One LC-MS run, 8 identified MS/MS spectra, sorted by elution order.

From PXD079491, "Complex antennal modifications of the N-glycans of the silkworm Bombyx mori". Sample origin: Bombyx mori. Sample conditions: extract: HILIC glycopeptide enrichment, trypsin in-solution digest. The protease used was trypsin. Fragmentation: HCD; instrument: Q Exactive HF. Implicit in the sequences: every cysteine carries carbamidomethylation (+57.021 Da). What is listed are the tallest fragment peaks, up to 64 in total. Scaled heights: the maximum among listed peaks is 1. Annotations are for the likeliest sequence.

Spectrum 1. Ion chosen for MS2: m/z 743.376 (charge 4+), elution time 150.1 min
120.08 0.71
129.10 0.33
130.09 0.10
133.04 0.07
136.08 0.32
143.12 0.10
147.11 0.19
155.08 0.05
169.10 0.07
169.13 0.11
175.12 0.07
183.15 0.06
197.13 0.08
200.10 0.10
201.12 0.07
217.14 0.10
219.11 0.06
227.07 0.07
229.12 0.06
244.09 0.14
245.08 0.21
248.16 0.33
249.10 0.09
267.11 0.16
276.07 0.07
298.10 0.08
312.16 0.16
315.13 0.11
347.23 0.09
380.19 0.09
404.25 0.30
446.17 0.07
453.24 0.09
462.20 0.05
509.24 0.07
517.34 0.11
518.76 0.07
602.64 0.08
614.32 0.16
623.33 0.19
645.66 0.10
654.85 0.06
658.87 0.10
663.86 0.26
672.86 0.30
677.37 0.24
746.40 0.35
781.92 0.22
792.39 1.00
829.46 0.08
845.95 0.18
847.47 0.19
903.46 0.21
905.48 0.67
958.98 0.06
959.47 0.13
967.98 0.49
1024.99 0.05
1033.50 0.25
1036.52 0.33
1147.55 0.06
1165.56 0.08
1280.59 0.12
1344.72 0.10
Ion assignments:
- 120.08: imm. F
- 129.10: y1-H2O
- 130.09: y1-NH3
- 133.04: imm. C(cam)
- 147.11: y1
- 169.13: internal PV-CO
- 197.13: internal PV
- 200.10: internal AQ
- 201.12: internal VT
- 219.11: internal FA
- 227.07: internal DE-H2O
- 229.12: internal ID
- 244.09: internal QD
- 245.08: internal DE
- 248.16: y2
- 249.10: b2-H2O
- 267.11: b2
- 276.07: internal DC
- 312.16: internal PVD
- 315.13: internal AQD
- 347.23: y3
- 380.19: b3
- 404.25: y4
- 446.17: internal DCIG
- 453.24: y8^2
- 462.20: internal FAQD
- 509.24: b4
- 517.34: y5
- 518.76: y9^2
- 602.64: b16^3
- 614.32: b11-H2O^2
- 623.33: b11^2
- 645.66: b17^3
- 663.86: b12-H2O^2
- 672.86: b12^2
- 677.37: y6
- 746.40: b13^2
- 781.92: b14^2
- 792.39: y7
- 829.46: b7-H2O
- 845.95: b15^2
- 847.47: b7
- 903.46: b16^2
- 905.48: y8
- 958.98: b17-H2O^2
- 959.47: b17-NH3^2
- 967.98: b17^2
- 1024.99: b18-NH3^2
- 1033.50: b18^2
- 1036.52: y9
- 1147.55: b20^2
- 1165.56: y10
- 1280.59: y11
- 1344.72: b12
Best hit: EHLEKPIPVDSVFAQDEMIDCIGVTK
Probability: 99%
Formula: C130H208N32O43S2 | Calculated mass: 2969.4514 Da | Intensity explained: 91% | Protein match: Ribosomal protein L3 (RpL3, Q5UAT8)

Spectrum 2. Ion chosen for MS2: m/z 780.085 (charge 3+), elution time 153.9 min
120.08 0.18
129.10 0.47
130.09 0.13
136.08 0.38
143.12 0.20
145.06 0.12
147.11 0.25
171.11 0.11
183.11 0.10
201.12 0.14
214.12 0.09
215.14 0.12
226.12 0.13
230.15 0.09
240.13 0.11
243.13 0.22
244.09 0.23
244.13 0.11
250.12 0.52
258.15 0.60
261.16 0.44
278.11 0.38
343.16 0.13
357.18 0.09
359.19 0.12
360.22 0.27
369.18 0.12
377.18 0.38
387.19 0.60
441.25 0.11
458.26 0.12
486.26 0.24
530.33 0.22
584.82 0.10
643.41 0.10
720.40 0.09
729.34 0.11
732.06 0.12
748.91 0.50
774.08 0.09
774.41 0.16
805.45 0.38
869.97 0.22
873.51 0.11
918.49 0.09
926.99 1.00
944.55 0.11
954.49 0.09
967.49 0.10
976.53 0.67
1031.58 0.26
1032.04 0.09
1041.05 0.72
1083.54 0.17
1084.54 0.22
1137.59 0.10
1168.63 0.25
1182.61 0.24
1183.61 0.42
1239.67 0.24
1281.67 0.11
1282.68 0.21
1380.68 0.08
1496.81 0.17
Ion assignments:
- 129.10: y1-H2O
- 130.09: y1-NH3
- 143.12: internal GI-CO
- 145.06: b2
- 147.11: y1
- 171.11: internal GI
- 183.11: internal SI-H2O
- 201.12: internal SI
- 214.12: internal VN
- 215.14: internal IE-CO
- 230.15: a3
- 240.13: b3-H2O
- 243.13: internal IE
- 244.09: internal NE
- 244.13: y2-NH3
- 258.15: b3
- 261.16: y2
- 343.16: internal EVN
- 357.18: internal NEI
- 359.19: a4
- 360.22: y3
- 369.18: b4-H2O
- 387.19: b4
- 458.26: a5
- 486.26: b5
- 530.33: y5
- 584.82: y11^2
- 643.41: y6
- 720.40: y14^2
- 729.34: b7
- 732.06: y21^3
- 748.91: y15^2
- 774.08: p-H2O^3
- 774.41: p-NH3^3
- 805.45: y16^2
- 869.97: y17^2
- 873.51: y8
- 918.49: y18-NH3^2
- 926.99: y18^2
- 944.55: y9
- 976.53: y19^2
- 1031.58: y10
- 1032.04: y20-H2O^2
- 1041.05: y20^2
- 1168.63: y11
- 1239.67: y12
- 1496.81: y15
Best hit: SGIEVNEIGSIAHSATEIGIVNK
Probability: 99%
Formula: C100H168N28O36 | Calculated mass: 2337.2176 Da | Intensity explained: 74% | Protein match: Serpin domain-containing protein (693100, A0A8R2QXL9)

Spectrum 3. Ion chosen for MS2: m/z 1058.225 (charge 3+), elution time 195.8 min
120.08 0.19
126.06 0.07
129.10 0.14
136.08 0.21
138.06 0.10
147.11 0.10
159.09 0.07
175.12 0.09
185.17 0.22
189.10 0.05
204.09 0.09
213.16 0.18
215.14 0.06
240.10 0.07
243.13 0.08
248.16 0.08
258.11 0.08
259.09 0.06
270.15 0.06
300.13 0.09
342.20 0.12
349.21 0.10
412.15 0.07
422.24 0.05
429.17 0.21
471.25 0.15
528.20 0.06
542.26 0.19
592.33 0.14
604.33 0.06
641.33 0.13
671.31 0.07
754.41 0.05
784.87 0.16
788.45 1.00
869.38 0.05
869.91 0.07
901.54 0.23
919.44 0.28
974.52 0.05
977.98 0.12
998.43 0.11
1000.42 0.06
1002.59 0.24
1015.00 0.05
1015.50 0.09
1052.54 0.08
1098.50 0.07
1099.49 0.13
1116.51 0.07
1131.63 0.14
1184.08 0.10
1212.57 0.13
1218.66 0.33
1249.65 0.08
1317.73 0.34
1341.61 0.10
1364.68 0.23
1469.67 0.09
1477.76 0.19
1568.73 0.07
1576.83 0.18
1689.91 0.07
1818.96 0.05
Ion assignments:
- 129.10: y1-H2O
- 147.11: y1
- 185.17: a2
- 213.16: b2
- 215.14: internal TL
- 240.10: internal EQ-H2O
- 243.13: internal IE
- 248.16: y2
- 258.11: internal EQ
- 259.09: internal EE
- 342.20: b3
- 349.21: y3
- 471.25: b4
- 528.20: internal PDDAE
- 592.33: y6
- 788.45: y8
- 869.38: b8
- 901.54: y9
- 998.43: b9
- 1002.59: y10
- 1052.54: p-NH3^3
- 1099.49: b10
- 1131.63: y11
- 1212.57: b11
- 1218.66: y12
- 1317.73: y13
- 1341.61: b12
- 1469.67: b13
- 1568.73: b14
Best hit: VIEEPDDAETLEQVSTVVSETLPVGSVTTK
Probability: 99%
Formula: C136H226N32O54 | Calculated mass: 3171.5922 Da | Intensity explained: 55%

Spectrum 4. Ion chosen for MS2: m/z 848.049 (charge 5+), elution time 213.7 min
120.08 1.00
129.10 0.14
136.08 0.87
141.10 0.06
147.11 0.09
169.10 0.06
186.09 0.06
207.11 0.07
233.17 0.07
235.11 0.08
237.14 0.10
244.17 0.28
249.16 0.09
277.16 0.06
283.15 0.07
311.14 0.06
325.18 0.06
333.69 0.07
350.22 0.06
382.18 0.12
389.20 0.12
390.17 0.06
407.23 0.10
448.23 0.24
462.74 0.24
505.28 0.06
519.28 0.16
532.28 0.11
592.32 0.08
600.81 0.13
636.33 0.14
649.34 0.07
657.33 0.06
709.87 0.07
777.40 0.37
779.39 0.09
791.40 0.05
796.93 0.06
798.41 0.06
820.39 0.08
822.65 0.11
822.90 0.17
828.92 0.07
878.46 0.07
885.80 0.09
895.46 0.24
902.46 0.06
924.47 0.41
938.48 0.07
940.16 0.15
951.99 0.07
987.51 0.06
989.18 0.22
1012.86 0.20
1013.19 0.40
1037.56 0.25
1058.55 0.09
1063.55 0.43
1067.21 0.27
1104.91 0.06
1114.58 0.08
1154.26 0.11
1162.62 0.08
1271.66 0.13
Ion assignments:
- 120.08: imm. F
- 129.10: y1-H2O
- 136.08: imm. Y
- 141.10: internal PA-CO
- 147.11: y1
- 169.10: internal PA
- 186.09: internal QG
- 207.11: internal YA-CO
- 235.11: internal YA
- 237.14: b2
- 244.17: y2
- 249.16: internal LY-CO
- 277.16: internal LY
- 283.15: internal FY-CO
- 311.14: internal FY
- 325.18: b6^2
- 350.22: b3
- 382.18: internal YAF
- 389.20: b7^2
- 390.17: internal PYE
- 407.23: y3
- 448.23: y7^2
- 462.74: b8^2
- 519.28: b9^2
- 532.28: y9^2
- 592.32: b5
- 600.81: b10^2
- 636.33: b11^2
- 649.34: b6
- 657.33: internal PAPYEV
- 709.87: b12^2
- 777.40: b7
- 791.40: b13^2
- 798.41: y6
- 885.80: y23^3
- 895.46: y7
- 924.47: b8
- 940.16: y24^3
- 989.18: y25^3
- 1012.86: y26^3
- 1013.19: y26^3 M+1
- 1037.56: b9
- 1058.55: b27^3
- 1063.55: y9
- 1067.21: y27^3
- 1104.91: y28^3
- 1114.58: b29^3
- 1162.62: y10
- 1271.66: b11
Best hit: VHLNQGQFLYAFYIAVIQRPDCHGFVVPAPYEVYPK
Probability: 99%
Formula: C202H291N49O50S | Calculated mass: 4235.1455 Da | Intensity explained: 88% | Protein match: Sex-specific storage-protein 2 (SP2, P20613)

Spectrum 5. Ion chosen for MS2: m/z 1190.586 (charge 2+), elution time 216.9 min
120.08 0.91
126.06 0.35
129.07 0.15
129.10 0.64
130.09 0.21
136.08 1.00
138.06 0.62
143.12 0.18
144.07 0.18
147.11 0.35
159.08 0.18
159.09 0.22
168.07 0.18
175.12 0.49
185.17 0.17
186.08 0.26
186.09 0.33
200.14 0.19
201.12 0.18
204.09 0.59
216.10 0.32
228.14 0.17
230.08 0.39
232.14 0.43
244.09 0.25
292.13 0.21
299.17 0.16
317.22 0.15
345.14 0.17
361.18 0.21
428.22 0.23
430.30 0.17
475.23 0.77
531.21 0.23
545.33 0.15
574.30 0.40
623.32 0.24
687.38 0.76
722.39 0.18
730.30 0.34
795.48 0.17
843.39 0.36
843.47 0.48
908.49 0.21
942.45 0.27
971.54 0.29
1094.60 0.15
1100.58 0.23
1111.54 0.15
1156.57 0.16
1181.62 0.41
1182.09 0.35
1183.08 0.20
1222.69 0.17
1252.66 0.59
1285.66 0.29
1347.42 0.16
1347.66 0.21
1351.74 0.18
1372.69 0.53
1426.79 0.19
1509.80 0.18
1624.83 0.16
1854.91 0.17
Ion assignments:
- 120.08: imm. F
- 129.10: y1-H2O
- 130.09: y1-NH3
- 147.11: y1
- 230.08: b2
- 317.22: y3
- 430.30: y4
- 545.33: y5
- 795.48: y7
- 1222.69: y11
- 1351.74: y12-H2O
Best hit: DNFSATGNFGFGIQEHIDLGIK
Probability: 90%
Formula: C107H158N28O34 | Calculated mass: 2379.1495 Da | Intensity explained: 18% | Protein match: Ribosomal protein L11 (RpL11, Q5UAS8)

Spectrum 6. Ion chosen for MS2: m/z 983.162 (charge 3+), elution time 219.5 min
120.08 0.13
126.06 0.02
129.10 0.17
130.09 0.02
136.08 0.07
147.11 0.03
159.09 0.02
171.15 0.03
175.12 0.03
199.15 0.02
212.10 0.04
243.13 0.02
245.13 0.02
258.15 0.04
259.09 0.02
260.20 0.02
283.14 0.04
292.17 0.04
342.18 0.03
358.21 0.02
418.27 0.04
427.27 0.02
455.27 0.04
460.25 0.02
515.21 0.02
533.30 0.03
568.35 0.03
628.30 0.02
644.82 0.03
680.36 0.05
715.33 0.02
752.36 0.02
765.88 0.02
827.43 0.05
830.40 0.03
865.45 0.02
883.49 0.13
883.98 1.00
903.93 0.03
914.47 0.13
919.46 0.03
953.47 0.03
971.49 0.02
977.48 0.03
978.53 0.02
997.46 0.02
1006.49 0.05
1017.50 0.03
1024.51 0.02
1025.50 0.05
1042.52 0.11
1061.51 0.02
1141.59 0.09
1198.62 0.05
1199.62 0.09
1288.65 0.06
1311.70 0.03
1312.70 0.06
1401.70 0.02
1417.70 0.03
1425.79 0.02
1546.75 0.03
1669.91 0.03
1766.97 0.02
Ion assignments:
- 120.08: imm. F
- 129.10: y1-H2O
- 130.09: y1-NH3
- 136.08: imm. Y
- 147.11: y1
- 258.15: y5-H2O^2
- 260.20: y2
- 283.14: internal PNA
- 292.17: b2
- 418.27: y4
- 515.21: internal PSSNE
- 533.30: y5
- 628.30: internal PSSNEL
- 644.82: b12^2
- 680.36: y6
- 765.88: b14^2
- 827.43: y7
- 830.40: b15^2
- 903.93: b16^2
- 914.47: y8
- 919.46: b8
- 953.47: b17^2
- 971.49: y17^2
- 977.48: p-NH3^3
- 1006.49: b9
- 1017.50: b18^2
- 1024.51: y9-H2O
- 1025.50: y9-NH3
- 1042.52: y9
- 1141.59: y10
- 1401.70: b13
- 1417.70: y12
- 1546.75: y13
Best hit: YKPSSNELSPNAIEEFVQSFFDGTLK
Probability: 99%
Formula: C134H199N31O44 | Calculated mass: 2946.4287 Da | Intensity explained: 44%

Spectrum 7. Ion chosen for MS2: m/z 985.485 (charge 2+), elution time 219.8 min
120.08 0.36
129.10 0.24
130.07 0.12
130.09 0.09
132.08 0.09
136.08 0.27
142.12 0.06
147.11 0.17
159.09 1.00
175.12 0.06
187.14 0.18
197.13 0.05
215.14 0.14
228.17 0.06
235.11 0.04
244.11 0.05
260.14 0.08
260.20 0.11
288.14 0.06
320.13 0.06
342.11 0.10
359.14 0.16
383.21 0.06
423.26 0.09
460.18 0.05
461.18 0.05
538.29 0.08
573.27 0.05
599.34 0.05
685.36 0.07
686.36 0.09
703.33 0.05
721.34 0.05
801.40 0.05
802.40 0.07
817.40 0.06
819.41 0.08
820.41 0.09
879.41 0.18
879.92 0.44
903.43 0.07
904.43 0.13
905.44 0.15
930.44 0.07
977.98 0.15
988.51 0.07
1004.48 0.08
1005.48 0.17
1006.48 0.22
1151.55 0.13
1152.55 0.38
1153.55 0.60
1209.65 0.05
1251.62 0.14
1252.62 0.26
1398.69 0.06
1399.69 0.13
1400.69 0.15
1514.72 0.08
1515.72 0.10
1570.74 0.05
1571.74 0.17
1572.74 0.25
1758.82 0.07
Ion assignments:
- 120.08: imm. F
- 129.10: y1-H2O
- 130.09: y1-NH3
- 136.08: imm. Y
- 147.11: y1
- 159.09: imm. W
- 187.14: a2
- 197.13: b2-H2O
- 215.14: b2
- 260.20: y2
- 320.13: internal GDF
- 359.14: internal WGD
- 383.21: b3-H2O
- 423.26: y3
- 460.18: internal TWGD
- 538.29: y4
- 573.27: b5
- 685.36: y5
- 801.40: b7-H2O
- 819.41: b7
- 820.41: b7 M+1
- 903.43: y7
- 1004.48: y8
- 1151.55: y9
Best hit: LTWGDFVFTSMFDYLK
Probability: 99%
Formula: C96H132N18O25S | Calculated mass: 1968.9332 Da | Intensity explained: 42% | Protein match: glutathione transferase (692631, Q7Z1E3)

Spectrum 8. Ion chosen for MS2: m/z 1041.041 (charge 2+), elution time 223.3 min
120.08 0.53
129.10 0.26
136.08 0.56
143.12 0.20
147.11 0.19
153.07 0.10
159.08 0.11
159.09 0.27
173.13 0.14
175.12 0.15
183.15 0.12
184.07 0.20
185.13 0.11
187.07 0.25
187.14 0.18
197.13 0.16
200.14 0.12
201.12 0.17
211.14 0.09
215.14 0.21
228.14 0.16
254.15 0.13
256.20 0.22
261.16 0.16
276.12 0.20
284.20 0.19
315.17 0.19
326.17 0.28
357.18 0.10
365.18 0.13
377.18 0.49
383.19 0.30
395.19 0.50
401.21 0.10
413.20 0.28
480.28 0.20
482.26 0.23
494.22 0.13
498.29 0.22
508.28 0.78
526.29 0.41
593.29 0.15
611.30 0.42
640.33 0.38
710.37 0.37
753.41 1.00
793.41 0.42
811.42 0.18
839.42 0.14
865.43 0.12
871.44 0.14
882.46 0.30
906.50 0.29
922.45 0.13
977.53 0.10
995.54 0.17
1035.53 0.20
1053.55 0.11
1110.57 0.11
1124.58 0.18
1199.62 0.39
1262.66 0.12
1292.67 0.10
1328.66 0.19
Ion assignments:
- 187.07: y2-H2O
- 197.13: a2
- 254.15: internal PGV
- 276.12: y3
- 315.17: internal SIN
- 326.17: b3
- 357.18: internal NIE
- 383.19: internal EPGV
- 395.19: b4-H2O
- 401.21: internal TIAD
- 413.20: b4
- 482.26: internal PGVEV
- 498.29: a5
- 508.28: b5-H2O
- 526.29: b5
- 611.30: internal PGVEVE
- 640.33: b6
- 753.41: b7
- 865.43: b8-NH3
- 882.46: b8
- 1199.62: y12
- 1328.66: y13
Best hit: [Gln->pyro-Glu]-QITSINIEPGVEVEVTIADA
Probability: 90%
Formula: C91H149N21O34 | Calculated mass: 2080.0576 Da | Intensity explained: 45% | Protein match: Small ribosomal subunit protein uS10 (RpS20, Q5UAM2)